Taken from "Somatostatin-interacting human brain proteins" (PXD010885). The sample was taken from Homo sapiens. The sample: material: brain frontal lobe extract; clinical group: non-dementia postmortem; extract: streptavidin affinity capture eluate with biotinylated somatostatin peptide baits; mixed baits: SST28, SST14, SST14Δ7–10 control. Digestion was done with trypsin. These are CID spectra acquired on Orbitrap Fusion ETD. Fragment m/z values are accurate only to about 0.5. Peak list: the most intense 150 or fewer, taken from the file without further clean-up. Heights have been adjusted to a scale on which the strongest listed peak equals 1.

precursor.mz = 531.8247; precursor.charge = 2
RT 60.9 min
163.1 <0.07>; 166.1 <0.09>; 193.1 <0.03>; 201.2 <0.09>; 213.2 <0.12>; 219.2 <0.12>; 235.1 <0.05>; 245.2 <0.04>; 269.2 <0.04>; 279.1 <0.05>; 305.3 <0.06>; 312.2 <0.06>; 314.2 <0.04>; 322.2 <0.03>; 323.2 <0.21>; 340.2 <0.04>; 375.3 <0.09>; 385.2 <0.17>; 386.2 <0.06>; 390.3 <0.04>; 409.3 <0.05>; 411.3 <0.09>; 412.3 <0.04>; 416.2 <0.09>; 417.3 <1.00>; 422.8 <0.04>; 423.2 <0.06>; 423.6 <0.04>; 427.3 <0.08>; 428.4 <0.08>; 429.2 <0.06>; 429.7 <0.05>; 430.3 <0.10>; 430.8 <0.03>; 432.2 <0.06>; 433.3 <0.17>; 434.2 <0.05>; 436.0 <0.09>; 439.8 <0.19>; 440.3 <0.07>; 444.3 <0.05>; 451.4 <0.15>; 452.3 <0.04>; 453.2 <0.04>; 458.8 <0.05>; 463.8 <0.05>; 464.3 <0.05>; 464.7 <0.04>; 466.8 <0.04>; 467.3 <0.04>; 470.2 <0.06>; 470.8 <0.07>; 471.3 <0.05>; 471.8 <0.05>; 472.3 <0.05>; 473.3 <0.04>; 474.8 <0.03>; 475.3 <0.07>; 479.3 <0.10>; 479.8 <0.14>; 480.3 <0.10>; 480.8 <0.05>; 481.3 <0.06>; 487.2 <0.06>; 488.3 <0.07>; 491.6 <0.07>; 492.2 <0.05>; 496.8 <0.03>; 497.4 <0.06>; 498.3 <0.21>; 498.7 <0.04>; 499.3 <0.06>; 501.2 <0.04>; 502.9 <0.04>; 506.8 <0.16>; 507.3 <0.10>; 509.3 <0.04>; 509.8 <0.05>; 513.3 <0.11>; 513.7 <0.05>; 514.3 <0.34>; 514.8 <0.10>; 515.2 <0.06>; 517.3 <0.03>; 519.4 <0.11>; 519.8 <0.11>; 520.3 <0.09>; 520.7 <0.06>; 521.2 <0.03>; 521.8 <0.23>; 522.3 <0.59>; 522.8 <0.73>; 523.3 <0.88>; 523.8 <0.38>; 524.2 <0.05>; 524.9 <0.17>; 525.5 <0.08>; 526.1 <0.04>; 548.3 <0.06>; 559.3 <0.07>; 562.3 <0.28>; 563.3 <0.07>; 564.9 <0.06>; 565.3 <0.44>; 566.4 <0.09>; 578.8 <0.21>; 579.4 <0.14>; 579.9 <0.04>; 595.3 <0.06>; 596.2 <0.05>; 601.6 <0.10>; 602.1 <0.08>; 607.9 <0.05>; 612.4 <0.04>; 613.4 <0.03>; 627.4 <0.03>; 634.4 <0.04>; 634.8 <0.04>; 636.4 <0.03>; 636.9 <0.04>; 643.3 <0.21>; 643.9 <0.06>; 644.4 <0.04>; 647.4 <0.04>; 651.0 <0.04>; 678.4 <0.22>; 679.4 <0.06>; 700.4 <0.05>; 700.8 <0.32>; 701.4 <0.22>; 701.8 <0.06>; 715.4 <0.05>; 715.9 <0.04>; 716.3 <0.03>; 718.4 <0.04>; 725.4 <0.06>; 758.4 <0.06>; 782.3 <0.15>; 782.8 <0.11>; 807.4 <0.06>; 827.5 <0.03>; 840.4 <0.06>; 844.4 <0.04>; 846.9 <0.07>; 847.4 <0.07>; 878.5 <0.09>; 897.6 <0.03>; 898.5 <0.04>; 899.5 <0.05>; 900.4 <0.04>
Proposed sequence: LAAELNK[+304.2054]
ID confidence: confident, 99%
Other possibilities: none in contention
Precursor error: -3.7 ppm
Peak assignments:
451.4: y1
565.3: y2
678.4: y3
807.4: y4
878.5: y5
439.8: y5(2+)
385.2: b4
498.3: b5
612.4: b6
433.3: y1-18
480.3: b5-18
595.3: b6-17
522.8: precursor-18(2+)
386.2: b4+i
452.3: y1+i
566.4: y2+i
679.4: y3+i